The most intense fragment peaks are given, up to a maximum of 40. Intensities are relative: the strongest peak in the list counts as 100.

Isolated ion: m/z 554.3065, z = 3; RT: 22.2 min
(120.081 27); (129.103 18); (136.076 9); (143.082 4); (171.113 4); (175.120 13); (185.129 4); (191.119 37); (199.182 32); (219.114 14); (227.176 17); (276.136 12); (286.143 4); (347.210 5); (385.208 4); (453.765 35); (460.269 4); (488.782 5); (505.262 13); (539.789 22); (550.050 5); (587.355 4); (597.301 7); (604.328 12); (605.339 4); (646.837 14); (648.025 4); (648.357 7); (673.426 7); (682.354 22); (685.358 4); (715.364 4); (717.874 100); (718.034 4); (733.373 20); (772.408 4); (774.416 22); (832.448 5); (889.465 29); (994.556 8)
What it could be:
1. ILAAVDGDYRPTTIR 99%
Modified residues: none
Molecular formula: C73H121N21O23
Theoretical neutral mass: 1659.8944 Da
Error: +2.0 ppm
Share of listed intensity explained: 55%
Backbone bonds with an ion: 9 of 14
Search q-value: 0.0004
From protein: Glutamate--cysteine ligase (C3Y92_10885, A0A4P6I1N4)
Residues: 380-394
Neutral mass: 1659.898 Da
Order not fixed by the main ion series: G7-D8, Y9-R10, P11-I14
Interpreted peaks:
imm. Y: 136.08
internal AA: 143.08
internal AV: 171.11
y1: 175.12
internal LA: 185.13
a2: 199.18
b2: 227.18
internal AVD: 286.14
y7 2+: 453.77
y9 2+: 539.79
y5: 587.36
y10 2+: 597.30
y11 2+: 646.84
y12 2+: 682.35
y13 2+: 717.87
y14 2+: 774.42

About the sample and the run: Protease: trypsin. Instrument: Orbitrap Exploris 480 (fragmentation by HCD).